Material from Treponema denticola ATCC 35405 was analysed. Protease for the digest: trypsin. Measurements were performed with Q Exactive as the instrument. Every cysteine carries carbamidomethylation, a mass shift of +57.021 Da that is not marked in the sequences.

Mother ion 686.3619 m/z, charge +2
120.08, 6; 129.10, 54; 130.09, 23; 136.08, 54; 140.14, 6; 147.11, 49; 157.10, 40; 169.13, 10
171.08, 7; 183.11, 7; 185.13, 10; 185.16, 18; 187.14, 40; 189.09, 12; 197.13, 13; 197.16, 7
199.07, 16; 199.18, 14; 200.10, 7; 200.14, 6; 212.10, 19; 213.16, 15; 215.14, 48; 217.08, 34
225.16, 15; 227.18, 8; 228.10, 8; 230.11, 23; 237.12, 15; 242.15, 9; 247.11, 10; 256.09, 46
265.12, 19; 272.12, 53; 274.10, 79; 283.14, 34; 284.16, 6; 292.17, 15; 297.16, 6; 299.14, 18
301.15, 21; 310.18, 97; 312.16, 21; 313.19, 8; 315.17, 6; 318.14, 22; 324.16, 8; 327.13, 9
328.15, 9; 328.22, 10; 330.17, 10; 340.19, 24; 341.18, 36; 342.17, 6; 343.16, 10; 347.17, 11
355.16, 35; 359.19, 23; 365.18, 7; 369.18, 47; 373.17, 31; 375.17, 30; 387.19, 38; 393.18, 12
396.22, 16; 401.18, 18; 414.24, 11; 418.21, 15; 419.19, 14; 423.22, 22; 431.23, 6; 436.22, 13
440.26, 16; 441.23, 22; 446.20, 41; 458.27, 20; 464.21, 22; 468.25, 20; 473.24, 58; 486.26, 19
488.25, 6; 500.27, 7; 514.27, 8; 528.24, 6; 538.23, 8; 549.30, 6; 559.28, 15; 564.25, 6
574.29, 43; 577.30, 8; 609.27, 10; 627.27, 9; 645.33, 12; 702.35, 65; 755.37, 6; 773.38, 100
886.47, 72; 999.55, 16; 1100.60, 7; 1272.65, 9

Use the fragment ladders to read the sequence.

Given a precursor m/z of 686.3619 and a charge of 2+, the neutral mass equals 1370.709 Da.

y series (read from the C-terminus; start 19.018, water plus a proton):
y1 147.11: +128.09 = K
y2 310.18: +163.07 = Y
y3 473.24: +163.06 = Y
y4 574.29: +101.05 = T
y5 645.33: +71.04 = A
y6 702.35: +57.02 = G
y7 773.38: +71.03 = A
y8 886.47: +113.09 = L/I
y9 999.55: +113.08 = L/I
y10 1100.60: +101.05 = T
y12 1272.65: +172.05 = a mass that would fit D + G
MH+ minus the last y ion: 99.07 = V

b ladder (N-terminus first), start = proton (1.007):
b(n) 157.10: +156.09 = a mass that would fit R, or G + V
b(n) 272.12: +115.02 = D
b(n) 373.17: +101.05 = T
b(n) 486.26: +113.09 = L/I

Between the cleavages of b 157.10 and y 1272.65, by the precursor mass: 57.03 = G

Record: peptide VGDTLIAGATYYK, matched; mass 1370.708 Da, calculated. Caveat: nothing in these steps tells L from I.

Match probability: 99%
Annotated peaks: 147.11 is y1 | 310.18 is y2 | 473.24 is y3 | 574.29 is y4 | 645.33 is y5 | 702.35 is y6 | 773.38 is y7 | 886.47 is y8 | 999.55 is y9 | 1100.60 is y10 | 1272.65 is y12 | 157.10 is b2 | 272.12 is b3 | 373.17 is b4 | 486.26 is b5 | 130.09 is y1-NH3 | 292.17 is y2-H2O | 343.16 is y6-NH3²⁺ | 755.37 is y7-H2O | 355.16 is b4-H2O | 468.25 is b5-H2O | 129.10 is a2 | 185.13 is internal IA | 187.14 is internal TL-CO | 189.09 is internal DT-CO | 197.13 is internal TL-H2O | 199.07 is internal DT-H2O | 199.18 is internal LI-CO | 200.10 is internal AGA | 212.10 is internal GAT-H2O | 215.14 is internal TL | 217.08 is internal DT | 227.18 is internal LI | 230.11 is internal GAT | 237.12 is internal TY-CO | 242.15 is internal IAG | 247.11 is internal TY-H2O | 256.09 is internal GDT-H2O | 265.12 is internal TY | 274.10 is internal GDT | 299.14 is internal YY-CO | 301.15 is internal AGAT | 312.16 is internal DTL-H2O | 313.19 is internal IAGA | 327.13 is internal YY | 328.22 is internal TLI | 330.17 is internal DTL | 387.19 is internal GDTL | 393.18 is internal GATY | 136.08 is immonium Y